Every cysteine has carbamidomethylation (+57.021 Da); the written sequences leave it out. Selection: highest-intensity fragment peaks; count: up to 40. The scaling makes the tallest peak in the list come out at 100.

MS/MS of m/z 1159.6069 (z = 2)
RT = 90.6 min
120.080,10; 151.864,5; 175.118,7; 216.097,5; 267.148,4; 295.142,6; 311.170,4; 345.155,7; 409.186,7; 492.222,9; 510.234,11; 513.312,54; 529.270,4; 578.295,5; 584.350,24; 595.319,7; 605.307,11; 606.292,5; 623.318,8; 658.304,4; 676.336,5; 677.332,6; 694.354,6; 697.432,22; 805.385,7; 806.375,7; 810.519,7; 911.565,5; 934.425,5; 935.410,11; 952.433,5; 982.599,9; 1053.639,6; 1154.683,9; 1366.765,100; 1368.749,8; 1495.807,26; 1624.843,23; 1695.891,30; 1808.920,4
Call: FFNTLAEEPDTAATILAPQIR
Match confidence: 99%
Could also be: none found
Molecular formula: C105H164N26O33
Theoretical neutral mass: 2317.1954 Da
Error: +1.7 ppm
Intensity explained: 91%
Backbone bonds with an ion: 16 of 20
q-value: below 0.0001
Protein's organism: Marchantia polymorpha
Precursor neutral mass: 2317.199 Da
Order not fixed by the main ion series: P9-D10, P18-I20
Peak annotations:
mz,ion
1366.77,y13
513.31,y4
1695.89,y16
1495.81,y14
584.35,y5
1624.84,y15
697.43,y6
935.41,b8-NH3
605.31,b5-H2O
510.23,b4
120.08,imm(F)
492.22,b4-H2O
1154.68,y11
982.60,y9
623.32,b5
810.52,y7
409.19,b3
806.38,b7-NH3
175.12,y1
805.39,b7-H2O
595.32,a5
677.33,b6-NH3
694.35,b6
1053.64,y10
295.14,b2
911.57,y8
216.10,int(NT)
934.43,b8-H2O
606.29,b5-NH3
952.43,b8
267.15,a2

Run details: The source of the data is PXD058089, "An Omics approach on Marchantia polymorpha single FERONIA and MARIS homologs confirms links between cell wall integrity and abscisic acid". This sample is of Marchantia polymorpha origin. Sample conditions: run type: fraction series; material: thallus with rhizoids; pooled conditions: Tak-1, Tak-2, Mpfer-1, Mpmri-1; extract: strong cation exchange fractionation; fraction: SCX fraction 8. Protease for the digest: trypsin. Instrument: Q Exactive Plus, HCD.